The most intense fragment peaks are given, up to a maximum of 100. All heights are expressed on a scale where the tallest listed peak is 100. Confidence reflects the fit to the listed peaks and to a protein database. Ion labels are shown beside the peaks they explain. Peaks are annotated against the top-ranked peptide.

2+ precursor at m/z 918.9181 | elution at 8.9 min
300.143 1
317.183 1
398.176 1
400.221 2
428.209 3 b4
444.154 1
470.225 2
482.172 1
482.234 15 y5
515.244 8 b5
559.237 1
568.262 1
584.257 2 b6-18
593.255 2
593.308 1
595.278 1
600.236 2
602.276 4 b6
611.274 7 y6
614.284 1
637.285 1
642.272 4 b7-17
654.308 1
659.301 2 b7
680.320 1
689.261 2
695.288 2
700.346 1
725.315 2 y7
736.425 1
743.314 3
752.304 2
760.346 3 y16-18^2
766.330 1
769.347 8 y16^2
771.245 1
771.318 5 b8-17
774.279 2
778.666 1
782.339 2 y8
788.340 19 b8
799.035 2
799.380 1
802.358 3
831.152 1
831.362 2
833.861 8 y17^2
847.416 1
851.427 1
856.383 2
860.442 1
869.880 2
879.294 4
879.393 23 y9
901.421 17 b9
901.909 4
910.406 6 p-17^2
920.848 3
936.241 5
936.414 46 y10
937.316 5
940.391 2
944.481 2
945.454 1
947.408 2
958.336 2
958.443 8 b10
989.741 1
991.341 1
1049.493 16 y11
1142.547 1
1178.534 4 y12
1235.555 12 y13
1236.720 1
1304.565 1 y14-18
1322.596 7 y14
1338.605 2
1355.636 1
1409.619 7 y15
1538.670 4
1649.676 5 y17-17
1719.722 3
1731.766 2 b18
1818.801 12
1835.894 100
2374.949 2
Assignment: VAEQSSGELGPGNEPAAHS
Certainty: 99%
Intensity explained: 54%
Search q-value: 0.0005
From protein: Microtubule-associated protein 1A (Map1a, Q9QYR6)
Organism: Mus musculus
Neutral mass: 1835.822 Da
Order taken from the database: V1-A2, P15-H18

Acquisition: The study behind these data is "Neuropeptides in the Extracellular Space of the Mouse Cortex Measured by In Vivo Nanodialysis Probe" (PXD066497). Organism(s): Mus musculus. Dialysate: collected in capillaries, C18 ZipTip cleanup. Tissue: three-step extraction (water, acidified acetone, 0.25% formic acid). nanoElute C18 column (75 µm x 150 mm), 0.1% formic acid/acetonitrile gradient, timsTOF Pro, DDA-PASEF or PRM-PASEF. The experiment did not involve protease digestion of the sample. Instrument = timsTOF Pro.